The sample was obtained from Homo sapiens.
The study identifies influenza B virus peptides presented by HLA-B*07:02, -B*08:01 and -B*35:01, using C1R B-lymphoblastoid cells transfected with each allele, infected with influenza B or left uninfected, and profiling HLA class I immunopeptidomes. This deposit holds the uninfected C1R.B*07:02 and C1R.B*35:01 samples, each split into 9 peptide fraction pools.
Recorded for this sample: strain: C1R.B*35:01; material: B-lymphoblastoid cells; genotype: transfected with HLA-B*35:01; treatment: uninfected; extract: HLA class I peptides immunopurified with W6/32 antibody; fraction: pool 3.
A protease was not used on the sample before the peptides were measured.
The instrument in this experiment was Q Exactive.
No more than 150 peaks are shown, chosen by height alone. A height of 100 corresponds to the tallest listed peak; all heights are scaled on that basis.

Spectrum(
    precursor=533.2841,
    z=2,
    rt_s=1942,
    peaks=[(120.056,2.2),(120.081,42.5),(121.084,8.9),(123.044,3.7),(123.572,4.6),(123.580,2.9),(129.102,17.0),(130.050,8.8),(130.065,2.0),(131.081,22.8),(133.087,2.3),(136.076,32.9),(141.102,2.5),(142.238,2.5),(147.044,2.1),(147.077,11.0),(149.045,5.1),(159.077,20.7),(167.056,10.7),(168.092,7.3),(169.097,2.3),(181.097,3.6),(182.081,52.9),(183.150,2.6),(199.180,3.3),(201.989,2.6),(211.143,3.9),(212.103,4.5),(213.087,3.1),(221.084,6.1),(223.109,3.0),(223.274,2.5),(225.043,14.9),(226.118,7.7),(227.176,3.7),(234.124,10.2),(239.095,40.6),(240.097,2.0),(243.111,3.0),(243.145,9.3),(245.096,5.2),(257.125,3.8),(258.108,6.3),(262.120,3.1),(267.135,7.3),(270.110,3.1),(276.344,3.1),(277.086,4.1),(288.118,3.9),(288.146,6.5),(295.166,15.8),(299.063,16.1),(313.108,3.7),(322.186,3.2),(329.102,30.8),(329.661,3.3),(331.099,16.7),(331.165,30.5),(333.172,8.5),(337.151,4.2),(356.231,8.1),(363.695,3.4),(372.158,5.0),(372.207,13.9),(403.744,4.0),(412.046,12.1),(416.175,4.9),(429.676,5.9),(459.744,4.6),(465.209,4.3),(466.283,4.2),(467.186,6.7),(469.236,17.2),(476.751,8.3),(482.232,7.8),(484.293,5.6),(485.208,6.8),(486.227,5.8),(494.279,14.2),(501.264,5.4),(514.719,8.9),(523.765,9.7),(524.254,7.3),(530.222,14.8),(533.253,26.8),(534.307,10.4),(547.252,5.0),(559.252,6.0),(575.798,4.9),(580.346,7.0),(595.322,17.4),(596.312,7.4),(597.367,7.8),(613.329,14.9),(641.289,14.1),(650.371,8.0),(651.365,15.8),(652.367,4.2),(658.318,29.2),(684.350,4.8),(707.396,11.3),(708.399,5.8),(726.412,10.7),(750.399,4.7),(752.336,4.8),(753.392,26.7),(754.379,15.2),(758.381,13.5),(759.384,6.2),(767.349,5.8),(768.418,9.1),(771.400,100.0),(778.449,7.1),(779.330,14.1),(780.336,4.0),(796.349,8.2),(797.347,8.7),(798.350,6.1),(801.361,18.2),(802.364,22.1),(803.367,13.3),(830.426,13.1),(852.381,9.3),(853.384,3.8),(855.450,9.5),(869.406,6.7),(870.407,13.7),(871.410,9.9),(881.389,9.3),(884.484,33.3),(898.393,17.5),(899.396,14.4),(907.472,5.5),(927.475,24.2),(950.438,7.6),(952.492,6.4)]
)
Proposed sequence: SAEQNKILY
Match probability: 99%
Alternative assignments: n/a
Formula: C47H76N12O16
Share of listed intensity explained: 28%
Protein: Endoplasmic reticulum aminopeptidase 2 (ERAP2, Q6P179)
Organism: Homo sapiens
Precursor neutral mass: 1064.554 Da
Peaks accounted for: 131.081 [a2] | 136.076 [Imm-Y] | 159.077 [b2] | 182.081 [y1] | 270.110 [b3-H2O] | 288.118 [b3] | 295.166 [y2] | 329.661 [b6^2] | 356.231 [NKI internal] | 416.175 [b4] | 530.222 [b5] | 641.289 [b6-NH3] | 658.318 [b6] | 753.392 [b7-H2O] | 754.379 [b7-NH3] | 771.400 [b7] | 778.449 [y6] | 884.484 [b8]